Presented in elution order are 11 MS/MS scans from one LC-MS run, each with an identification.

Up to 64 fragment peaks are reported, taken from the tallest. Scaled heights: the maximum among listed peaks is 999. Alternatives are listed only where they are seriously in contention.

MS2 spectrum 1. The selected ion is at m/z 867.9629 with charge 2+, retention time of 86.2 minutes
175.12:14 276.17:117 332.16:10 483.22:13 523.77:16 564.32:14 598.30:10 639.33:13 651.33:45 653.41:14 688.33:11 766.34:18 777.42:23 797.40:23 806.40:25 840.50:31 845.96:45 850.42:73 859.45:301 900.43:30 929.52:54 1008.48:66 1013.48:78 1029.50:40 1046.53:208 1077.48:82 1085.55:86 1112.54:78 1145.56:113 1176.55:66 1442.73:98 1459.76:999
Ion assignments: 175.12 is y1+ +R | 276.17 is y2+ +T | 806.40 is y8+ | 653.41 is b6+ | 929.52 is b8+ +FE | 1459.76 is b14+ | 1442.73 is b14-NH3+ | 859.45 is precursor-NH3++
Peptide matches: {"RAVVQVFEGTSGIDTR": "90%"}
Precursor error: +3.0 ppm
Explained intensity: 58%
Protein match: Vacuolar proton pump subunit B (BN1205_070070, B9PQR4)

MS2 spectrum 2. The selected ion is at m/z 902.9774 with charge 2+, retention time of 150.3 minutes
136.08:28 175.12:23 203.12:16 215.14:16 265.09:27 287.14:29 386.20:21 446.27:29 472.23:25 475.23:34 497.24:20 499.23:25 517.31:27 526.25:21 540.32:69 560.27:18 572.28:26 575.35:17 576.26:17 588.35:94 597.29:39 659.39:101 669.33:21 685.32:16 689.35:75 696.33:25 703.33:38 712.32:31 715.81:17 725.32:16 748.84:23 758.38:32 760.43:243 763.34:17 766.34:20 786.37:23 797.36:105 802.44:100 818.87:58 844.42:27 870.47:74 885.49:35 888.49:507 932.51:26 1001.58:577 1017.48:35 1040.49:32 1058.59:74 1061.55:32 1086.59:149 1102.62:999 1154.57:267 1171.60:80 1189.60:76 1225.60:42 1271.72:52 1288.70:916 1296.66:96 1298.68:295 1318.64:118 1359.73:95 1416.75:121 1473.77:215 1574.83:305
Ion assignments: 175.12 is y1+ +R | 446.27 is y4+ +ATV | 517.31 is y5+ +A | 588.35 is y6+ +A | 760.43 is y8+ +TA | 888.49 is y9+ +Q | 1001.58 is y10+ +L | 1102.62 is y11+ +T | 1288.70 is y12+ +W | 1359.73 is y13+ +A | 1416.75 is y14+ +G | 1473.77 is y15+ +G | 1574.83 is y16+ +T | 703.33 is b7+ | 499.23 is b6-H2O+ | 685.32 is b7-H2O+ | 786.37 is b8-H2O+ | 203.12 is a2+ | 215.14 is int. TL | 287.14 is int. TGGA
Peptide matches: {"VMTGGAWTLQTAAAATVR": "99%"}
Precursor error: +5.6 ppm
Explained intensity: 63%
Protein match: Ribosomal protein L37a (BN1205_007590, A0A0F7VBJ8)
Likely also present: MEVQEQEEDISSLIR (2+, m/z 903.44): 575.35 is y5+ | 932.51 is y8+ | 1061.55 is y9+ | 1189.60 is y10+ | 1318.64 is y11+

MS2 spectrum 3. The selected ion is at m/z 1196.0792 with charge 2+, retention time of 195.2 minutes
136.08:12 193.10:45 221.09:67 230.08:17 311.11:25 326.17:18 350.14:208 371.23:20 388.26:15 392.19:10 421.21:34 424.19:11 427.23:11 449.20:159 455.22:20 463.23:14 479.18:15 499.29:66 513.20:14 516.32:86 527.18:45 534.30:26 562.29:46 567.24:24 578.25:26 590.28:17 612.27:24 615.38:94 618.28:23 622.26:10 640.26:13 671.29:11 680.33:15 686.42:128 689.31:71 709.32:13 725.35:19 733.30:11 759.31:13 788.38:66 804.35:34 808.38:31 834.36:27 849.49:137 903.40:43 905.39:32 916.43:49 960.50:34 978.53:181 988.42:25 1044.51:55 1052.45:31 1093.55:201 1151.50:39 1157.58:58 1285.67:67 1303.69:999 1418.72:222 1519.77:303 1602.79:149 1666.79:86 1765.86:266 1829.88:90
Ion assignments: 388.26 is y3+ +QLK | 516.32 is y4+ +Q | 615.38 is y5+ +V | 686.42 is y6+ +A | 849.49 is y7+ +Y | 978.53 is y8+ +E | 1093.55 is y9+ +D | 1303.69 is y11+ +PI | 1418.72 is y12+ +D | 1519.77 is y13+ +T | 1666.79 is y14+ +M[+15.9949] | 1829.88 is y15+ +Y | 221.09 is b2+ +GY | 350.14 is b3+ +E | 449.20 is b4+ +V | 562.29 is b5+ +I | 725.35 is b6+ +Y | 371.23 is y3-NH3+ | 499.29 is y4-NH3+ | 1765.86 is y15-CH4SO+ | 808.38 is b7-CH4SO+ | 193.10 is a2+ | 421.21 is a4+ | 534.30 is a5+ | 311.11 is int. YM[+15.9949] | 326.17 is int. DPI | 392.19 is int. YEV | 424.19 is int. IYM[+15.9949] | 455.22 is int. PIDE | 479.18 is int. DEYA | 527.18 is int. YM[+15.9949]TD | 618.28 is int. PIDEY | 689.31 is int. PIDEYA | 136.08 is imm(Y)
Peptide matches: {"GYEVIYM[+15.9949]TDPIDEYAVQQLK": "99%"}
Precursor error: +3.6 ppm
Explained intensity: 80%
Protein match: Heat shock protein 90 (BN1205_082150, A0A0F7V6Y1)

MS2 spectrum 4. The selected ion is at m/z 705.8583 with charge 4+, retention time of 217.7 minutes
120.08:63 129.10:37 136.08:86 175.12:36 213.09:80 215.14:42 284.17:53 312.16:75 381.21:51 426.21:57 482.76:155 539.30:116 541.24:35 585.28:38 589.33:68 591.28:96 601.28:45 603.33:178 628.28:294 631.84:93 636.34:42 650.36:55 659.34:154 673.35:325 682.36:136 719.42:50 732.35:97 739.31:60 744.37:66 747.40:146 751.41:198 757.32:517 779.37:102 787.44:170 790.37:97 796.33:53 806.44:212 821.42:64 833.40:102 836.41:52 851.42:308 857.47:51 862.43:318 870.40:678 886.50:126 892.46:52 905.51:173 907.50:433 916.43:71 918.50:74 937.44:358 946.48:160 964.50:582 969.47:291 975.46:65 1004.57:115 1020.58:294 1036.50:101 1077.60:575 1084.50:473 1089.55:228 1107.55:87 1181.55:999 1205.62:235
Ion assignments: 381.21 is y3+ +SFK | 541.24 is y4+ +C[+57.0215] | 628.28 is y5+ +S | 757.32 is y6+ +E | 870.40 is y7+ +I | 969.47 is y8+ +V | 1084.50 is y9+ +D | 1181.55 is y10+ +P | 591.28 is y10++ | 851.42 is b7+ | 426.21 is b7++ | 964.50 is b8+ +L | 482.76 is b8++ | 1077.60 is b9+ +L | 539.30 is b9++ | 603.33 is b10++ +Q | 631.84 is b11++ +G | 682.36 is b12++ +T | 129.10 is y1-H2O+ | 739.31 is y6-H2O+ | 833.40 is b7-H2O+ | 946.48 is b8-H2O+ | 673.35 is b12-H2O++ | 213.09 is int. PD | 215.14 is int. TL | 312.16 is int. PDV | 120.08 is imm(F) | 136.08 is imm(Y)
Peptide matches: {"IHTHNTFLLQGTLYPDVIESC[+57.0215]SFK": "99%"}
Precursor error: +3.1 ppm
Explained intensity: 59%

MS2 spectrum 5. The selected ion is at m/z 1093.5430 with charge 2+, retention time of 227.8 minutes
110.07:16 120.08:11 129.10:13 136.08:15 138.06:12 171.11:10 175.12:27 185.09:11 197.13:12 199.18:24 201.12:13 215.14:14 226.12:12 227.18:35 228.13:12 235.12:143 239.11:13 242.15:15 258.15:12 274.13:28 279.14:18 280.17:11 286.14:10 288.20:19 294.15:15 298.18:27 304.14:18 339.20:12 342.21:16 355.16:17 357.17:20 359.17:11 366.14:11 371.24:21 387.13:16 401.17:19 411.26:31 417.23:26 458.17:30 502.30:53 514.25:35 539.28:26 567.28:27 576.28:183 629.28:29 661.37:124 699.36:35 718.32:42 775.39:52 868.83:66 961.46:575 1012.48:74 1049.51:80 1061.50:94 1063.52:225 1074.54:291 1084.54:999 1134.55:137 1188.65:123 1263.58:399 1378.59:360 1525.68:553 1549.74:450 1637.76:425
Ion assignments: 175.12 is y1+ +R | 576.28 is y5+ | 1063.52 is y10+ | 1134.55 is y11+ +A | 1263.58 is y12+ +E | 1378.59 is y13+ +D | 1525.68 is y14+ +F | 235.12 is b2+ +HP | 304.14 is b3-H2O+ | 417.23 is b4-H2O+ | 1084.54 is precursor-H2O++ | 185.09 is int. PS | 199.18 is int. IL-CO | 201.12 is int. SI | 227.18 is int. IL | 280.17 is int. PSI-H2O | 298.18 is int. PSI | 411.26 is int. PSIL | 110.07 is imm(H) | 120.08 is imm(F)
Peptide matches: {"HPSILIFDEATSALDNASER": "90%"}
Precursor error: +2.9 ppm
Explained intensity: 52%
Protein match: ATP-binding cassette protein subfamily B member 1 (BN1205_074080, A0A0F7V2P0)

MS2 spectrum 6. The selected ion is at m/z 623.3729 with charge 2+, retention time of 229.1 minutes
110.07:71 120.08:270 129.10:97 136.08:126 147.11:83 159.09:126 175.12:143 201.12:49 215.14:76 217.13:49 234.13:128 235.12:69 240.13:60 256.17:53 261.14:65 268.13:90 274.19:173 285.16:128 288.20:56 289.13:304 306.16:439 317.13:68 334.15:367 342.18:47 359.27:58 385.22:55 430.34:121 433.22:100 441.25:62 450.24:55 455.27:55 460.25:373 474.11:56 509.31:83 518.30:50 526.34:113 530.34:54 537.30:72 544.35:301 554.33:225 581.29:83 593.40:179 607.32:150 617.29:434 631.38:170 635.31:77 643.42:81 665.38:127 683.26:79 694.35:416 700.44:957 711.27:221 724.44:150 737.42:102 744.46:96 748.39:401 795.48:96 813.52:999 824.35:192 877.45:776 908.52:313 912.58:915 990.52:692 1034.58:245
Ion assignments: 147.11 is y1+ +K | 359.27 is y3+ +VI | 544.35 is y5+ +GQ | 643.42 is y6+ +V | 700.44 is y7+ +G | 813.52 is y8+ +L | 912.58 is y9+ +V | 530.34 is y10++ +F | 334.15 is b2+ +WF | 433.22 is b3+ +V | 129.10 is y1-H2O+ | 306.16 is a2+ | 285.16 is int. VGQ | 342.18 is int. GVGQ | 120.08 is imm(F) | 159.09 is imm(W)
Peptide matches: {"WFVLGVGQVIK": "99%"}
Precursor error: +2.5 ppm
Explained intensity: 39%
Protein match: Peptidyl-prolyl cis-trans isomerase FKBP7 (FKBP7, Q9Y680)

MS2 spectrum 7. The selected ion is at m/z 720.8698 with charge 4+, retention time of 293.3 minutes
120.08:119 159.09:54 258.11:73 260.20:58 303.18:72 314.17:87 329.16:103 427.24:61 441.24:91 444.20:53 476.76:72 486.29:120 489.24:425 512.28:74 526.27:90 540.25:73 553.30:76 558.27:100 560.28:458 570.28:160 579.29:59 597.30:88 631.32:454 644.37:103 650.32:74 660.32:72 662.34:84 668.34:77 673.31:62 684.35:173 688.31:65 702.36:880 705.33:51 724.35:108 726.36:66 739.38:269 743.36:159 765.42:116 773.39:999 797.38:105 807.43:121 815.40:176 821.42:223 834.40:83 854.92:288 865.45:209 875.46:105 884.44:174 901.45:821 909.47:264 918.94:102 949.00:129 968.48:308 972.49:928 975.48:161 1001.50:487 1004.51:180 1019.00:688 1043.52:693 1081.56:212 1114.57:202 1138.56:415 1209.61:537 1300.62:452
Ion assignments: 303.18 is y3+ +AGR | 489.24 is y5+ +GE | 560.28 is y6+ +A | 631.32 is y7+ +A | 702.36 is y8+ +A | 773.39 is y9+ +A | 901.45 is y10+ +Q | 972.49 is y11+ +A | 1043.52 is y12+ +A | 1114.57 is y13+ +A | 1300.62 is y15+ +AD | 314.17 is b3+ +EAL | 684.35 is y8-H2O+ | 553.30 is b6-H2O+ | 258.11 is int. AAD
Peptide matches: {"EALLGSPAAAAAAAGISSAADAAAQAAAAGEAGR": "90%"}
Precursor error: +4.4 ppm
Explained intensity: 47%
Protein match: Casein kinase II subunit beta (BN1205_015820, B9Q595)
Likely also present: AGTFQAFEQFGQQLLAHGHYASPEIK (4+, m/z 719.61): 260.20 is y2+ | 486.29 is y4+ | 644.37 is y6+ | 807.43 is y7+ | 1001.50 is y9+ | 1138.56 is y10+ | 1209.61 is y11+

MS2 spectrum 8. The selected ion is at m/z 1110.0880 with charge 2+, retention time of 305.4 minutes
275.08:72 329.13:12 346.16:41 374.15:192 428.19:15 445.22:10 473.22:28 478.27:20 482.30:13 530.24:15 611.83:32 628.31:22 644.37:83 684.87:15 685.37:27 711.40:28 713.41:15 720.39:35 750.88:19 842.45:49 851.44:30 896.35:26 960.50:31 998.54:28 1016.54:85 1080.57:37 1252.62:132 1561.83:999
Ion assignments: 478.27 is y4+ | 720.39 is y6+ +LE | 851.44 is y7+ +M | 1252.62 is y11+ | 1561.83 is y14+ +PVI | 275.08 is b2+ +C[+57.0215]N | 374.15 is b3+ +V | 473.22 is b4+ +V | 530.24 is b5+ +G | 684.87 is b13++ | 611.83 is b12-H2O++ | 346.16 is a3+ | 445.22 is a4+
Peptide matches: {"C[+57.0215]NVVGKPVITATQMLESMIK": "90%"}
Precursor error: +4.1 ppm
Explained intensity: 77%
Protein match: Pyruvate kinase (BN1205_077720, A0A0F7UWM4)

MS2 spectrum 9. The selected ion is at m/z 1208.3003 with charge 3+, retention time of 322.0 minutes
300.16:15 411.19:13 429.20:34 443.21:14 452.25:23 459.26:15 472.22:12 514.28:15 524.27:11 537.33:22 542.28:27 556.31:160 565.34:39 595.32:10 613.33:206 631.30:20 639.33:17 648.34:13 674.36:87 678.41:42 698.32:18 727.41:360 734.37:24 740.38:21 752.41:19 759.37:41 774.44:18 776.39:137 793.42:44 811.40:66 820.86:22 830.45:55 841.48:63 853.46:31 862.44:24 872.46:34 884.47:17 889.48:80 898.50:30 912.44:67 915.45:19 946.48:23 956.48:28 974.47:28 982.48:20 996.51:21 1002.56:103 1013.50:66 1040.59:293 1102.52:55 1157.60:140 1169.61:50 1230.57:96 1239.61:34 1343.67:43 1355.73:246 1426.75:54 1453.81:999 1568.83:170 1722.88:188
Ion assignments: 459.26 is y5+ | 556.31 is y6+ +P | 613.33 is y7+ +G | 776.39 is y8+ +Y | 889.48 is y9+ +L | 1002.56 is y10+ +L | 1453.81 is y15+ | 727.41 is y15++ | 1568.83 is y16+ +D | 300.16 is b3+ +EAV | 429.20 is b4+ +E | 542.28 is b5+ +L | 639.33 is b6+ +P | 853.46 is b8+ +LT | 1013.50 is b9+ +C[+57.0215] | 595.32 is y7-H2O+ | 759.37 is y8-NH3+ | 872.46 is y9-NH3+ | 411.19 is b4-H2O+ | 524.27 is b5-H2O+ | 514.28 is a5+ | 452.25 is int. PPTGV | 472.22 is int. PLTC[+57.0215] | 565.34 is int. PPTGVL | 698.32 is int. PLTC[+57.0215]PE
Peptide matches: {"EAVELPLTC[+57.0215]PELYQQIGIDPPTGVLLYGPPGTGK": "90%"}
Precursor error: +4.1 ppm
Explained intensity: 57%

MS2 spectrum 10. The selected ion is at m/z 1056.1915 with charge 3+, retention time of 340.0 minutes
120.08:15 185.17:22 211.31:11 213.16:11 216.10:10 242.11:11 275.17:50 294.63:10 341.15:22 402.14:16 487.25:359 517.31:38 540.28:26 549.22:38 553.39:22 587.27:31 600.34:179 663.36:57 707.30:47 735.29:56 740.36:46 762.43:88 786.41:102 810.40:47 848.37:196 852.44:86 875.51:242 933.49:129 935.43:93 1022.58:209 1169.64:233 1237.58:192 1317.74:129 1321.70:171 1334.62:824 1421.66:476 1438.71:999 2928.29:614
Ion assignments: 275.17 is y3+ +GAK | 487.25 is y5+ +PD | 600.34 is y6+ +L | 786.41 is y7+ +W | 933.49 is y8+ +F | 1237.58 is y11+ +GSC[+57.0215] | 1334.62 is y12+ +P | 1421.66 is y13+ +S | 213.16 is b2+ +VL | 762.43 is b7+ | 875.51 is b8+ +L | 1022.58 is b9+ +F | 1169.64 is b10+ +F | 185.17 is a2+ | 216.10 is int. TN | 242.11 is int. SPG | 341.15 is int. PDGA | 402.14 is int. PGSC[+57.0215] | 735.29 is int. PGSC[+57.0215]FW | 120.08 is imm(F)
Peptide matches: {"VLGQNLHLFFFDTNVSPGSC[+57.0215]FWLPDGAK": "90%"}
Precursor error: +4.6 ppm
Explained intensity: 55%
Protein match: threonine--tRNA ligase (BN1205_007520, B9Q2S1)

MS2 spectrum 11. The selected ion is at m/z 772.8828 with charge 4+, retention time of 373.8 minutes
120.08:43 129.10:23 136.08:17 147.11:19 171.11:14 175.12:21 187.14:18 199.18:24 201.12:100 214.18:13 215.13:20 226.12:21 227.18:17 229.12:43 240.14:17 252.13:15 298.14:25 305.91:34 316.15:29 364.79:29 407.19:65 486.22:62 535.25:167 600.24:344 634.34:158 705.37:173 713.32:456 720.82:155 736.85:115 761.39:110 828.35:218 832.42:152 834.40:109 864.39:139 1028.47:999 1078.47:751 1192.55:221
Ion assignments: 147.11 is y1+ +K | 407.19 is y3+ +ME | 535.25 is y4+ +Q | 705.37 is y6+ +AV | 834.40 is y7+ +E | 1078.47 is y9+ +DE | 229.12 is b2+ +DI | 713.32 is b6+ | 828.35 is b7+ +D | 129.10 is y1-H2O+ | 201.12 is a2+ | 171.11 is int. AV | 199.18 is int. IL-CO | 226.12 is int. PQ | 227.18 is int. IL | 298.14 is int. LSD-H2O | 316.15 is int. LSD | 600.24 is int. PQC[+57.0215]VD
Peptide matches: {"DIPQC[+57.0215]VDILSDILLNSTIDEEAVQMEK": "90%"}
Precursor error: +0.9 ppm
Explained intensity: 53%

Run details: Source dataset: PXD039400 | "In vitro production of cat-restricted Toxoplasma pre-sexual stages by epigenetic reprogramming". The study's record names Homo sapiens and Toxoplasma gondii RH. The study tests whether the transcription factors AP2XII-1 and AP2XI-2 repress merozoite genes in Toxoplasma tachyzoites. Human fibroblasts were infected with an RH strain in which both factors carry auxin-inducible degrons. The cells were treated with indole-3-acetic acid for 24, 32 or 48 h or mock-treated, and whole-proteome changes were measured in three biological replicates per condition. Proteins were subjected to digestion with trypsin. The mass spectrometer was Q Exactive HF.